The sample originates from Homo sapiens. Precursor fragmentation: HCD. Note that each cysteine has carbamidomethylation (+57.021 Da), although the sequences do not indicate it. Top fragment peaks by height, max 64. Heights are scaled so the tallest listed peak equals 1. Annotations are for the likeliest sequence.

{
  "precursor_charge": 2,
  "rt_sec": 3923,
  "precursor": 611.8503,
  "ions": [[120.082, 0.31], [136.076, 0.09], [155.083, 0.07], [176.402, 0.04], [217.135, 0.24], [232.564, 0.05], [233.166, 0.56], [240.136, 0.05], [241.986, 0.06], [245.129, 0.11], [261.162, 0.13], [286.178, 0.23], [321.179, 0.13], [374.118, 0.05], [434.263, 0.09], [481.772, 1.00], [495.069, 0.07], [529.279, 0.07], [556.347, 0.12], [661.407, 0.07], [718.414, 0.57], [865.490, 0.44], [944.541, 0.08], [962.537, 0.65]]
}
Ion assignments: 321.179 -> y3 +SSK, 434.263 -> y4 +I, 718.414 -> y7 +GNI, 865.490 -> y8 +F, 962.537 -> y9 +P, 481.772 -> y9^2, 261.162 -> b2 +FL, 233.166 -> a2, 217.135 -> int PF-28, 245.129 -> int PF, 529.279 -> int PFGNI, 120.082 -> imm(F)
Matches:
* FLPFGNIISSK, probability 99%
Elemental formula: C59H91N13O15
Calculated mass: 1221.6758 Da
Mass error: +8.4 ppm
Bond coverage: 5 of 10
From protein: CUGBP Elav-like family member 5 (CELF5, Q8N6W0)
Position in protein: 420-430
Residues the ladder does not order: F1-L2, G5-I7, S9-K11